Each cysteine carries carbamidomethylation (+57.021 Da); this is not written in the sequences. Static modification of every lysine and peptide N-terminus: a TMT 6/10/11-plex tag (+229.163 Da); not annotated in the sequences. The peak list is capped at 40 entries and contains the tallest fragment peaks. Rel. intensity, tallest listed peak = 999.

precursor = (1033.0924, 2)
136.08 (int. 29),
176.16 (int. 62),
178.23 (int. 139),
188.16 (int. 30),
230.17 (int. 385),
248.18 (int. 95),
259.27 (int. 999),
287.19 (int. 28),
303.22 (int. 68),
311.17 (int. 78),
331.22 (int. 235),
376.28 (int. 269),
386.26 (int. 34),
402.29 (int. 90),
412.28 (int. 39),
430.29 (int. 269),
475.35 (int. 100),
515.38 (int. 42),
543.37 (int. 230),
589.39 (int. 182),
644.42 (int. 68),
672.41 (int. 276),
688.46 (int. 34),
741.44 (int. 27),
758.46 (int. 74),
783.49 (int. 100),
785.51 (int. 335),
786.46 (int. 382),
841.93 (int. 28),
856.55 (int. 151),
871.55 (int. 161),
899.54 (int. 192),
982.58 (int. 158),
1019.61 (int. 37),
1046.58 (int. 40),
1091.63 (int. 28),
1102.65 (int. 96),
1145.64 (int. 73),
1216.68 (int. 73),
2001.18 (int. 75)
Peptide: TVLENIM(ox)YAPVNVK (confident, 99%)
Monoisotopic mass: 2064.1695 Da | Mass error: +0.4 ppm | Protein's organism: Bacillus subtilis | Precursor neutral mass: 2064.170 Da | Residues the ladder does not order: none
Peaks accounted for: 376.28 [y1], 475.35 [y2], 589.39 [y3], 688.46 [y4], 785.51 [y5], 856.55 [y6], 1019.61 [y7], 331.22 [b1], 430.29 [b2], 543.37 [b3], 672.41 [b4], 786.46 [b5], 899.54 [b6], 1046.58 [b7], 1102.65 [y8-CH4SO], 412.28 [b2-H2O], 982.58 [b7-CH4SO], 1145.64 [b8-CH4SO], 1216.68 [b9-CH4SO], 303.22 [a1], 402.29 [a2], 515.38 [a3], 644.42 [a4], 758.46 [a5], 871.55 [a6], 311.17 [int. PVN], 136.08 [immonium Y], 230.17 [whole tag]

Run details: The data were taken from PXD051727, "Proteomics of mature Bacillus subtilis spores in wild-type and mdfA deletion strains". Source species: Bacillus subtilis PY79. Conditions of this sample: strain: PY79; material: mature spores; extract: high pH reversed-phase peptide fraction; fraction: 6. The peptides come from proteins digested with trypsin. Instrument = Orbitrap Fusion.